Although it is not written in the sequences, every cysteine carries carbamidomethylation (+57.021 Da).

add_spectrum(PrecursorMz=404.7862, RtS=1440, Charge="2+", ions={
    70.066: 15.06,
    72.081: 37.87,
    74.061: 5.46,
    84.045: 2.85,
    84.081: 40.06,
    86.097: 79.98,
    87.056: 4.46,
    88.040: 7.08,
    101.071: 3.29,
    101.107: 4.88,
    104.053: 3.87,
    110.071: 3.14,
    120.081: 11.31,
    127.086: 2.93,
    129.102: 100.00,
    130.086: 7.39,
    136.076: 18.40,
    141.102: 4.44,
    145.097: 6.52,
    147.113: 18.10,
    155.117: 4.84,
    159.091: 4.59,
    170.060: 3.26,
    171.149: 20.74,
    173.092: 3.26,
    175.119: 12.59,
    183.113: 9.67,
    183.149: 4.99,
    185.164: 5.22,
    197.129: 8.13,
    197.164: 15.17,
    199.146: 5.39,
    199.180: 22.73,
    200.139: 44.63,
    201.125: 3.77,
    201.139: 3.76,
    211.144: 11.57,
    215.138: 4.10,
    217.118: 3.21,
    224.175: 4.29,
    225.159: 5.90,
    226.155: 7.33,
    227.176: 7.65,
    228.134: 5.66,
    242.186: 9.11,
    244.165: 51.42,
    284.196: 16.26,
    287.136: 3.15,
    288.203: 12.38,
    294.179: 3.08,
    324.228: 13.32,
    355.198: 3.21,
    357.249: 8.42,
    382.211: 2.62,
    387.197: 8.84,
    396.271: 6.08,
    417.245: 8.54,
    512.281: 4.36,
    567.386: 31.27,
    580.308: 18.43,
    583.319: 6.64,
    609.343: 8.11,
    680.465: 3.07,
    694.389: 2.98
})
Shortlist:
- KLPILPK | 0.98
Monoisotopic mass: 807.5582 Da | Error: -0.4 ppm | Intensity explained: 51% | Bonds covered: 5 of 6 | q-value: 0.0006 | Protein match: Moesin/ezrin/radixin homolog 1 (PSYICH_LOCUS12471, A0A9P0D1A4) | Organism: Psylliodes chrysocephalus | Measured neutral mass: 807.558 Da | Order not shown by the fragments: P3-I4
Labelled peaks: 147.11 (y1), 244.17 (y2), 357.25 (y3), 567.39 (y5), 284.20 (y5++), 680.47 (y6), 242.19 (b2), 129.10 (y1-H2O), 130.09 (y1-NH3), 226.16 (y2-H2O), 224.18 (b2-H2O), 225.16 (b2-NH3), 101.11 (a1), 396.27 (precursor-NH3++), 324.23 (LPI internal), 70.07 (immonium P), 84.08 (immonium K-NH3), 86.10 (immonium L/I)

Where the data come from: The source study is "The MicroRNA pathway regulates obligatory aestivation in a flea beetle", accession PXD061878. Organism(s): Psylliodes chrysocephalus. The sample: material: whole body, adult females (pool of 4). Proteins were digested with trypsin. Which instrument and fragmentation? Q Exactive and HCD.